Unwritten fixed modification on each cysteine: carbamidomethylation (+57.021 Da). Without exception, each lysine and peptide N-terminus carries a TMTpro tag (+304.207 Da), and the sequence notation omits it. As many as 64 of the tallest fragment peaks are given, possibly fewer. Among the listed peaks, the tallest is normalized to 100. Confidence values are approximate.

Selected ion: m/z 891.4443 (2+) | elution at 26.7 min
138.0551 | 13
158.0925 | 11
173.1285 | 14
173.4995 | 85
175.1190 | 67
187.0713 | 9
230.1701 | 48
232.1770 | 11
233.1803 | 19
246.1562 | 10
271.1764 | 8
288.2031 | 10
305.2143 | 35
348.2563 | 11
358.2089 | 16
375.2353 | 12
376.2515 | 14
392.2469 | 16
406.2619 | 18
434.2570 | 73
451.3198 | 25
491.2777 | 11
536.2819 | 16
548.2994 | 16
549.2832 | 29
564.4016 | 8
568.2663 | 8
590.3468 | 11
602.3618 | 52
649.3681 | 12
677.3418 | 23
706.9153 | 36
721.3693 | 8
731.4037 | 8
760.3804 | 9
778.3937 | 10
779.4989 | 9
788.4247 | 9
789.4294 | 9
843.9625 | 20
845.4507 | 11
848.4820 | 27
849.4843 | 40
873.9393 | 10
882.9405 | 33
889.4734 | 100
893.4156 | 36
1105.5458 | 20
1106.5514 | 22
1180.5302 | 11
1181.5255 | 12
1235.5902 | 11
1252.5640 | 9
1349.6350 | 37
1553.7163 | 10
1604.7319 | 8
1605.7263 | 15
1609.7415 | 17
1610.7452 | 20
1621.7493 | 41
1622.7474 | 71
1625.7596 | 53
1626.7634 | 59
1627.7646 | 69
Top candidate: ENETDTGEAGVSLR 0.99
Modifications: only the fixed ones
Matched intensity: 37%
Bonds covered: 11 of 13
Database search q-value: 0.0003
Order not fixed by the main ion series: A9-V11
Assigned peaks: y1-NH3 at 158.09, y1 at 175.12, y2-NH3 at 271.18, y2 at 288.20, whole tag at 305.21, y3-NH3 at 358.21, y3 at 375.24, a1 at 406.26, b1 at 434.26, b2 at 548.30, y6 at 602.36, b3 at 677.34, y7 at 731.40, b4-H2O at 760.38, b4 at 778.39, y8 at 788.42, y8 iso1 at 789.43, y9 at 889.47, b5 at 893.42, y11 at 1105.55, y11 iso1 at 1106.55, b8 at 1180.53, b8 iso1 at 1181.53

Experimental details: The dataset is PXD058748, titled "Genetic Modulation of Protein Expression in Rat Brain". Sample species: Rattus norvegicus. Sample conditions: material: whole brain. The protein sample was treated with trypsin for digestion. Precursors were fragmented using HCD; instrument: Orbitrap Fusion.